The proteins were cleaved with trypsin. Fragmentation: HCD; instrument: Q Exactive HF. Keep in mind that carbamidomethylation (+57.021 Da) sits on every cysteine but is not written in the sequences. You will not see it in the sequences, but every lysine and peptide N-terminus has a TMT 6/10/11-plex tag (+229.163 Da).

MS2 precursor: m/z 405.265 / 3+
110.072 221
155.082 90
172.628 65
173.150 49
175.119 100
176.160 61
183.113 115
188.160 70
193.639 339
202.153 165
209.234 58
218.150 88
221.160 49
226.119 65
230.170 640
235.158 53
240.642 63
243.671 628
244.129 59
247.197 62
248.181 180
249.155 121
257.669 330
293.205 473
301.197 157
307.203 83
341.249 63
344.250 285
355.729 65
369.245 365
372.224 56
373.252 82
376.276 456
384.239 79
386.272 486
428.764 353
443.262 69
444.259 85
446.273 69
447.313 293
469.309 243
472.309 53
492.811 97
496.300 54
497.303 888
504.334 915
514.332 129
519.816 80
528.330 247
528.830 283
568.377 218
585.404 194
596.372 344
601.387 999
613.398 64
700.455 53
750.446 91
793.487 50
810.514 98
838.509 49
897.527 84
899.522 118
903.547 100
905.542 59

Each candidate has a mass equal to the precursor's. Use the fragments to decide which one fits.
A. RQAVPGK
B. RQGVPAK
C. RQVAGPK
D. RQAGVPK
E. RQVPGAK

E, that is, RQVPGAK.

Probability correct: 0.99
Fragment annotation: 376.276: y1 +K; 447.313: y2 +A; 504.334: y3 +G; 601.387: y4 +P; 301.197: y4++; 700.455: y5 +V; 386.272: b1 +R; 193.639: b1++; 514.332: b2 +Q; 257.669: b2++; 613.398: b3 +V; 307.203: b3++; 355.729: b4++ +P; 384.239: b5++ +G; 838.509: b6 +A; 497.303: b2-NH3; 249.155: b2-NH3++; 596.372: b3-NH3; 750.446: b5-NH3; 585.404: a3; 810.514: a6; 155.082: internal PG; 226.119: internal PGA; 230.170: intact tag